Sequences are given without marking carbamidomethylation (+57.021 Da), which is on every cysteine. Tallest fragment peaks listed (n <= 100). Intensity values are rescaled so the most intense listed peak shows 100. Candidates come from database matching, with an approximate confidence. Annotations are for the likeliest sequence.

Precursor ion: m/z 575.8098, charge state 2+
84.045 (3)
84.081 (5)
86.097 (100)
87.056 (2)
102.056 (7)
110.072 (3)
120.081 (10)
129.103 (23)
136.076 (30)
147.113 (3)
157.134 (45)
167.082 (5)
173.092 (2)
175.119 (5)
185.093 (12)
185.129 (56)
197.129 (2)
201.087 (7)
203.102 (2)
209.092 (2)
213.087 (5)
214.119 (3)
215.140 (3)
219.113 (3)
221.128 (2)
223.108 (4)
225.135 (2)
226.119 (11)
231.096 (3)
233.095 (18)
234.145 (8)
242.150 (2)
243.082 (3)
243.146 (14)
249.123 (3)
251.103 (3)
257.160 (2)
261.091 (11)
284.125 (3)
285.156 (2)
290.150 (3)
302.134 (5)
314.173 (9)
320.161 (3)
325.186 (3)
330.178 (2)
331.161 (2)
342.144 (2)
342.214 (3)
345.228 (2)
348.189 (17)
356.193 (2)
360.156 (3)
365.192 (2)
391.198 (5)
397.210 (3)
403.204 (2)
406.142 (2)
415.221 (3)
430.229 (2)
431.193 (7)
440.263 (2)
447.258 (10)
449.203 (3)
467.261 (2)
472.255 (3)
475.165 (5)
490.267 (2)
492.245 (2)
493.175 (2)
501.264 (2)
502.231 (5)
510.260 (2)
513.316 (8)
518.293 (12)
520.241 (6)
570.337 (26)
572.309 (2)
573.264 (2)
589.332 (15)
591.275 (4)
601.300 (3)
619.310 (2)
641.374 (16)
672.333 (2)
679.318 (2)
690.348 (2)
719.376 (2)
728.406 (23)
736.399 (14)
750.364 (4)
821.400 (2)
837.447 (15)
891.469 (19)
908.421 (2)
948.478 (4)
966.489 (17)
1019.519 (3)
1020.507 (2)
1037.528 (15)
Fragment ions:
ion	m/z
y_2 +KS	234.15
y_3 +N	348.19
y_4 +V	447.26
y_5 +A	518.29
y_6 +A	589.33
y_7 +F	736.40
y_8 +T	837.45
y_9 +E	966.49
y_10 +A	1037.53
b_2 +IA	185.13
b_3 +E	314.17
b_4 +T	415.22
y_3-H2O	330.18
y_3-NH3	331.16
y_4-NH3	430.23
y_5-NH3	501.26
y_6-NH3	572.31
y_7-NH3	719.38
y_9-H2O	948.48
y_10-H2O	1019.52
y_10-NH3	1020.51
y_10-H2O^2+	510.26
b_4-H2O	397.21
a_2	157.13
int. AE-CO	173.09
int. AE	201.09
int. ET-CO	203.10
int. ET-H2O	213.09
int. VN	214.12
int. FA	219.11
int. TF-CO	221.13
int. ET	231.10
int. AAV	242.15
int. NK	243.15
int. TF	249.12
int. AET-H2O	284.13
int. AVN	285.16
int. FAA	290.15
int. AET	302.13
int. TFA	320.16
int. VNK	342.21
int. AAVN	356.19
int. TFAA	391.20
int. AETF	449.20
immonium E-H2O	84.05
immonium K-NH3	84.08
immonium L/I	86.10
immonium N	87.06
immonium E	102.06
immonium F	120.08
Ranking: {"IAETFAAVNKS": "99%"}
Modifications: none | Precursor error: +1.8 ppm | Explained intensity: 60% | Backbone bonds with an ion: 9 of 10 | From protein: Aminotransferase (GPY51_22865, A0A6L9JV36) | Location: 389-399 | Neutral mass: 1149.605 Da | Order not fixed by the main ion series: K10-S11
Another precursor seems to contribute: EMYSAGPAGIR, 2+, precursor 576.28. Ions: y_1 175.12, b_2 261.09, y_3 345.23, y_5 513.32, y_6 570.34, y_7 641.37, y_8 728.41, y_9 891.47

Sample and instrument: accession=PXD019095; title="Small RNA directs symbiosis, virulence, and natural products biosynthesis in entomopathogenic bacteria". Sample origin: Photorhabdus laumondii. enzyme=trypsin. Acquisition was done on Q Exactive.